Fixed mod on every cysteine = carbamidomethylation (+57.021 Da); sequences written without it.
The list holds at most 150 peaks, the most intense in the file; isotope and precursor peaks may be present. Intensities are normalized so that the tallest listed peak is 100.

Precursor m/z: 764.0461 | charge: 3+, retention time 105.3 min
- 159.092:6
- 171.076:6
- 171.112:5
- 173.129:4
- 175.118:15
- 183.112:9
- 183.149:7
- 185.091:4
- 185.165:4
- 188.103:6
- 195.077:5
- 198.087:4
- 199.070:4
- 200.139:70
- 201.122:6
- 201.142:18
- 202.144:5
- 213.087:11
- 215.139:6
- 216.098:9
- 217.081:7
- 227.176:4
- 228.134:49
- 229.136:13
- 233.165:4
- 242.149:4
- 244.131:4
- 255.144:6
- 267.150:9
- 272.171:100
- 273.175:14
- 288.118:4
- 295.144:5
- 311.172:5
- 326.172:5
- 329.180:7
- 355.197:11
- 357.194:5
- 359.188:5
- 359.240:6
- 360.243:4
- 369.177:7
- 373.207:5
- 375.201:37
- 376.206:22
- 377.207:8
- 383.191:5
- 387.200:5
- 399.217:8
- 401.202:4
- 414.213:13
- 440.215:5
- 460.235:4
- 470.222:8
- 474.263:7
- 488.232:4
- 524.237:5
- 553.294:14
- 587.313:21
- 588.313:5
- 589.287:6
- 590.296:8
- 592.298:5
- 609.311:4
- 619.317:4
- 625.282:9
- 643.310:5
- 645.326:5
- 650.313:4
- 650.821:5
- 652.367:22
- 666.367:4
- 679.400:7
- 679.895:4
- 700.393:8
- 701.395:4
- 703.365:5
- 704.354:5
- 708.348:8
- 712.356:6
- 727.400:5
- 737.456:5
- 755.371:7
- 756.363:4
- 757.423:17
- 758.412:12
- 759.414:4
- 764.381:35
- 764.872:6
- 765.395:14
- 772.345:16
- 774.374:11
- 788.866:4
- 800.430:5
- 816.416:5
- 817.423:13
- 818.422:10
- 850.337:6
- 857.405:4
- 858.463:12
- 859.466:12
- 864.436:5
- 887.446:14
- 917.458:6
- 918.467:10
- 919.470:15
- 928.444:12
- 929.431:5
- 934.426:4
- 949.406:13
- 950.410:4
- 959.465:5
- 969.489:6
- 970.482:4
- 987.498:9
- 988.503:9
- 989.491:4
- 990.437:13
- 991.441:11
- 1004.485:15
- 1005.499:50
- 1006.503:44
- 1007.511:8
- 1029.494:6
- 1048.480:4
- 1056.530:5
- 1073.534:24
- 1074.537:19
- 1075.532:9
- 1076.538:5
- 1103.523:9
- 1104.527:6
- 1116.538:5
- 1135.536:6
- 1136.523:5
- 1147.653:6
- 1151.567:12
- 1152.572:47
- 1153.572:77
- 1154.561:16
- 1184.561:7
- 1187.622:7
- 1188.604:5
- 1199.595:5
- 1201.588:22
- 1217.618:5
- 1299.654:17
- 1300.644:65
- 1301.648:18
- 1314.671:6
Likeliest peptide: ETGISTGSQELLSETGISLDPR [very high, 99%]
Mods: none
Calculated monoisotopic mass: 2289.1336 Da
Mass error: -7.5 ppm
Share of listed intensity explained: 21%
Measured neutral mass: 2289.116 Da
Order not shown by the fragments: E1-G3, G7-E10, L12-S13, S18-L19
Peaks accounted for: 175.118 = y1 | 213.087 = b2-H2O | 255.144 = y2-NH3 | 272.171 = y2 | 273.175 = y2 isotope | 288.118 = b3 | 326.172 = internal LDP | 373.207 = a4 | 383.191 = b4-H2O | 387.200 = y3 | 401.202 = b4 | 470.222 = b5-H2O | 488.232 = b5 | 587.313 = y5 | 588.313 = y5 isotope | 589.287 = b6 | 700.393 = y6 | 701.395 = y6 isotope | 757.423 = y7 | 858.463 = y8 | 859.466 = y8 isotope | 969.489 = y9-H2O | 987.498 = y9 | 988.503 = y9 isotope | 990.437 = b10 | 991.441 = b10 isotope | 1056.530 = y10-H2O | 1103.523 = b11 | 1104.527 = b11 isotope | 1187.622 = y11 | 1199.595 = b12-NH3

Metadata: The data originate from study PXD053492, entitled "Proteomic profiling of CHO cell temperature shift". Sampled organism(s): Cricetulus griseus. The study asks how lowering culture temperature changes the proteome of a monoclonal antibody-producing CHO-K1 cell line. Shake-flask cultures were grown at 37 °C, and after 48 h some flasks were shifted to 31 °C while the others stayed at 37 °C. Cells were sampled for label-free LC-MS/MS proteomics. Sample conditions: strain: CHO-K1 (monoclonal antibody producing); material: cells; medium: SFM-II; treatment: temperature shift to 31 °C. Peptides were produced with trypsin as the protease. Spectra were recorded on Orbitrap Eclipse using HCD fragmentation.